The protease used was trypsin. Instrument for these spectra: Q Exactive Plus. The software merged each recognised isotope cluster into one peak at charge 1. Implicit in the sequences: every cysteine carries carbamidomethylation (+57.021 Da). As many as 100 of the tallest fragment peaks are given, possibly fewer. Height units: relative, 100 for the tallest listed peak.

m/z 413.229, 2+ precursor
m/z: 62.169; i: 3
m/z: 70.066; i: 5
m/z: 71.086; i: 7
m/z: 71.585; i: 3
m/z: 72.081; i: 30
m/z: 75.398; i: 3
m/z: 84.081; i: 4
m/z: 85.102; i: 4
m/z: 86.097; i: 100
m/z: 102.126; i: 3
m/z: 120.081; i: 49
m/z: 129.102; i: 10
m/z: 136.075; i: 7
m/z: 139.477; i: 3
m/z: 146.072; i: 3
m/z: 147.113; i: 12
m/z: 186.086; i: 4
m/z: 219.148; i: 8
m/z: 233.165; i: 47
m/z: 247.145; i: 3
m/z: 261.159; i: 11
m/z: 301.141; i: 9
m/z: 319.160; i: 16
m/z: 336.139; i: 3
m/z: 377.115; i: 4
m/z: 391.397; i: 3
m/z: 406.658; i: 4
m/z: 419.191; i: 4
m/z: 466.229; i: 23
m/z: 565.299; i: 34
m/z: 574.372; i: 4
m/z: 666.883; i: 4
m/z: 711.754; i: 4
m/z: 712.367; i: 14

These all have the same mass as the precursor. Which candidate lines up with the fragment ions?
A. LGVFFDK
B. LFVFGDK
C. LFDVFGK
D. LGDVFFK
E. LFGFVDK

B, peptide LFVFGDK. Matches (b and y ions) = 2 for A, 6 for B, 4 for C, 2 for D and 4 for E.

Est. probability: 99%
Labelled peaks:
  72.081 imm(V)
  84.081 imm(K-NH3)
  86.097 imm(L/I)
  120.081 imm(F)
  129.102 y_1-H2O
  147.113 y_1
  219.148 int. FV-CO
  233.165 a_2
  247.145 int. FV
  261.159 b_2
  319.160 y_3
  419.191 int. VFGD
  466.229 y_4
  565.299 y_5
  712.367 y_6